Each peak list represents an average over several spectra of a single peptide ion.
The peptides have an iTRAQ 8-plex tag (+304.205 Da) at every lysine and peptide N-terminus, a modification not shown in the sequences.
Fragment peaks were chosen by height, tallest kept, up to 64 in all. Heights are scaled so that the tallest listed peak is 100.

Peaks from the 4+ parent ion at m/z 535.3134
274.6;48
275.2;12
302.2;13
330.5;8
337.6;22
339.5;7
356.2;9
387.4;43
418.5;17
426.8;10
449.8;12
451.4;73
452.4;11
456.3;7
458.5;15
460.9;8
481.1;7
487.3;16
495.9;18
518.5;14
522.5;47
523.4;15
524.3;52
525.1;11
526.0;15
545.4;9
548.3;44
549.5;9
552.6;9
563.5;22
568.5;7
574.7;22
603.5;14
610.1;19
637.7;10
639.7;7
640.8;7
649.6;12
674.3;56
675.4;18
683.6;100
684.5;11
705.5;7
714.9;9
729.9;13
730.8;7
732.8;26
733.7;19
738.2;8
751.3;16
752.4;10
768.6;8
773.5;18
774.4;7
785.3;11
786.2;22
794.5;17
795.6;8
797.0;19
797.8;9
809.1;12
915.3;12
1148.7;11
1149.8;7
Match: IQGAVFDLPEEIAK
Estimated probability: 99%
Modifications: only the fixed ones; Formula: C84[13C]14H160N22[15N]2O28; Monoisotopic mass: 2137.2244 Da; Explained intensity: 47%; Protein's organism: Arabidopsis thaliana
Peak identities: 387.4 [b5²⁺]; 418.5 [b1]; 451.4 [y1]; 452.4 [y1+i]; 460.9 [b6²⁺]; 495.9 [y6²⁺]; 518.5 [b7²⁺ or a2]; 522.5 [y2]; 523.4 [y2+i]; 552.6 [y7²⁺]; 603.5 [b3]; 610.1 [y8²⁺]; 674.3 [b4]; 675.4 [b4+i]; 683.6 [y9²⁺]; 768.6 [y11²⁺]; 773.5 [b5]; 774.4 [b5+i]; 797.0 [y12²⁺]; 809.1 [b12²⁺]; 1148.7 [b8]; 1149.8 [b8+i]

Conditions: Species sampled: Arabidopsis thaliana. Peptide fragmentation: CID. Low-resolution MS/MS; allow 0.5 m/z on fragment masses.